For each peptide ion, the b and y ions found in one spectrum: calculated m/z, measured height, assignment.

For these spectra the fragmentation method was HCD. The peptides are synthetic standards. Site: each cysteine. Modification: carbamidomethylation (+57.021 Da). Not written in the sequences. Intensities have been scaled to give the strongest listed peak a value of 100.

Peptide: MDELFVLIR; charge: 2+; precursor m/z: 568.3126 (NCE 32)
175.12 18 y1
247.07 54 b2
288.20 10 y2
376.12 48 b3
401.29 24 y3
489.20 6 b4
500.36 40 y4
647.42 100 y5
760.51 44 y6
889.55 46 y7
1004.58 57 y8

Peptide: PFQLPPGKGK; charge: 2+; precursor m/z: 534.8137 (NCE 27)
147.11 4 y1
204.13 5 y2
245.13 23 b2
373.19 55 b3
412.75 3 y8^2
486.27 31 b4
583.36 100 y6
696.44 24 y7
824.50 21 y8
971.57 8 y9

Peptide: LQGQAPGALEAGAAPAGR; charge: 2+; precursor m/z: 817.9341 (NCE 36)
175.12 5 y1
232.14 2 y2
242.15 29 b2
299.17 10 b3
400.23 24 y4
427.23 4 b4
471.27 10 y5
498.27 4 b5
542.30 4 y6
569.30 7 y13^2
599.33 16 y7
670.36 28 y8
799.41 16 y9
912.49 13 y10
983.53 6 y11
1040.55 11 y12
1137.60 100 y13
1208.64 17 y14
1336.70 1 y15
1393.72 14 y16